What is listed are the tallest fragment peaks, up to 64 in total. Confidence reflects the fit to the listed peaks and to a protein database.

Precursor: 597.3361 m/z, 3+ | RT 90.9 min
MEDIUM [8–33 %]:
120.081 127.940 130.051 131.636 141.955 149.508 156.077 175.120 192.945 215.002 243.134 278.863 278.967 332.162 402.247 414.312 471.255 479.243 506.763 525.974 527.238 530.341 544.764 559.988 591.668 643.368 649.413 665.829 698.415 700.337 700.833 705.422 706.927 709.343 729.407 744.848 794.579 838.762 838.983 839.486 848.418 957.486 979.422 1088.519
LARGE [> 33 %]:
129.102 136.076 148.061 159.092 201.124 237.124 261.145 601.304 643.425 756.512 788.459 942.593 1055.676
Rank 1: [+42.0106]-ATYDNKIWLLKNIR
Estimated probability: 99%
Alternative assignments: none close
Formula: C83H132N22O22; Mass error: -1.2 ppm; Cleavages seen: 11 of 13; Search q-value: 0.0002; Protein: Stress-activated map kinase-interacting protein 1 (LOC113494528, A0A7E5VK86); Protein's organism: Trichoplusia ni; Measured neutral mass: 1788.986 Da
Explained peaks: {"136.076": "imm. Y", "159.092": "imm. W", "175.120": "y1", "402.247": "y3", "471.255": "int DNKI", "525.974": "y12³⁺", "530.341": "y4", "591.668": "parent-NH3³⁺", "643.425": "y5", "649.413": "y10²⁺", "698.415": "y11-NH3²⁺", "706.927": "y11²⁺", "756.512": "y6", "788.459": "y12²⁺", "838.983": "y13²⁺", "848.418": "b7", "942.593": "y7", "1055.676": "y8"}

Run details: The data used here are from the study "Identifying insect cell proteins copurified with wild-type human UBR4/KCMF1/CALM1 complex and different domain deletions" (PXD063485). Origin (species): Trichoplusia ni. The sample: strain: High Five cells; material: purified recombinant human UBR4/KCMF1/CALM1 complex with copurified insect proteins; extract: HisTrap affinity and size-exclusion purification. For digestion, Asp-N was used. Spectra from Orbitrap Exploris 480, fragmentation method HCD.